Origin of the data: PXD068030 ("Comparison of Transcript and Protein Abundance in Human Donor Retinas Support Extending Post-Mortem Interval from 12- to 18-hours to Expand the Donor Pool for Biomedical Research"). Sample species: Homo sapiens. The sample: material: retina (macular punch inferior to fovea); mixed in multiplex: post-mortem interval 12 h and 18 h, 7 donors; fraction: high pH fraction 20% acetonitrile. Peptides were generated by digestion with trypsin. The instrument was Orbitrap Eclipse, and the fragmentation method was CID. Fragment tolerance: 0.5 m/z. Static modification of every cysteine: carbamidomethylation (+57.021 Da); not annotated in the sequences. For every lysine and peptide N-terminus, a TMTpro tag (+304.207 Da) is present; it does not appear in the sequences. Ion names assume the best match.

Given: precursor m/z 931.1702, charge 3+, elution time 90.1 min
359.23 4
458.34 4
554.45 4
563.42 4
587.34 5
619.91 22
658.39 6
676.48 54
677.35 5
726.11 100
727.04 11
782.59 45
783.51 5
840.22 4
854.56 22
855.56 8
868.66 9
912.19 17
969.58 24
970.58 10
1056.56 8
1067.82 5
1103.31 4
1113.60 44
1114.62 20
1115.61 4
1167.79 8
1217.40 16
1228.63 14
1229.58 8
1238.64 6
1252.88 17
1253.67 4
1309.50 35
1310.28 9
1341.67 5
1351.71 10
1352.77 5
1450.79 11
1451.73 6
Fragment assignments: b11^2 at 726.11, b10^2 at 676.48, b12^2 at 782.59, y11 at 1113.60, b23^2 at 1309.50, y9 at 969.58, y8 at 854.56, b9^2 at 619.91, y11 M+1 at 1114.62, b15^2 at 912.19, b22^2 at 1252.88, b21^2 at 1217.40, y12 at 1228.63, b11 at 1450.79, y9 M+1 at 970.58, b10 at 1351.71, b14^2 at 868.66, y12 M+1 at 1229.58, y8 M+1 at 855.56, y10 at 1056.56, b20^2 at 1167.79, b9 at 1238.64, b11 M+1 at 1451.73, y6 at 658.39, y5 at 587.34, y13 at 1341.67, b10 M+1 at 1352.77, b18^2 at 1067.82, y3 at 359.23, b8^2 at 563.42, b13^2 at 840.22, y4 at 458.34, b19^2 at 1103.31
Sequences that fit:
1. TLSSSDTELLVLN(+0.98)GSDPVAEVAIR (98%)
Theoretical neutral mass: 2790.4823 Da
Mass error: +2.3 ppm
Matched intensity: 93%
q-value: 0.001
From protein: C2 domain-containing protein 2 (C2CD2, Q9Y426)
Protein positions: 471-494
Taxon: Homo sapiens
Measured neutral mass: 2790.489 Da
Residues whose order the peaks leave open: T1-E8, P17-V18